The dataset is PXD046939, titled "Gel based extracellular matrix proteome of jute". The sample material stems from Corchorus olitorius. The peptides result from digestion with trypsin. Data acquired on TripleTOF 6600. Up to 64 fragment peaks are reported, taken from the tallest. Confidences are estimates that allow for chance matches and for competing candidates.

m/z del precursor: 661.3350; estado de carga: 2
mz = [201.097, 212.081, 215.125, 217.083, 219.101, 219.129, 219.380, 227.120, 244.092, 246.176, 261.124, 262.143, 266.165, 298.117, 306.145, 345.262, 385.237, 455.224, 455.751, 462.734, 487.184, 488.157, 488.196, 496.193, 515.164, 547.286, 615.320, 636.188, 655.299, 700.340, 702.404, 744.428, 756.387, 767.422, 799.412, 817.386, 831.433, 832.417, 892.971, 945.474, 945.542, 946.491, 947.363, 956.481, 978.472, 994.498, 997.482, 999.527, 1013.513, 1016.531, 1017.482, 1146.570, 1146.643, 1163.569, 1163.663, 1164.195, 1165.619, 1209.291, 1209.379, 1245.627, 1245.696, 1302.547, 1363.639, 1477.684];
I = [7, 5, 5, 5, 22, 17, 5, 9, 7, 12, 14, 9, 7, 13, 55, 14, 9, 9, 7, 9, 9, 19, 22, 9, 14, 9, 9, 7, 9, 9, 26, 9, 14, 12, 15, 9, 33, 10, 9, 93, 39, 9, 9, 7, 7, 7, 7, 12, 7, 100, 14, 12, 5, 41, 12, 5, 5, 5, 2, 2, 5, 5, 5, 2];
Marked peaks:
246.176 y2
345.262 y3
702.404 y6
831.433 y7
945.474 y8
1016.531 y9
1163.569 y10
306.145 b3
999.527 y9-NH3
1146.570 y10-NH3
244.092 NE internal
488.157 NEDE internal
946.491 y8 iso1
Leading candidate: SAFANEDELVVK, confident
Monoisotopic mass: 1320.6561 Da
Error: -0.5 ppm
Bond coverage: 7 of 11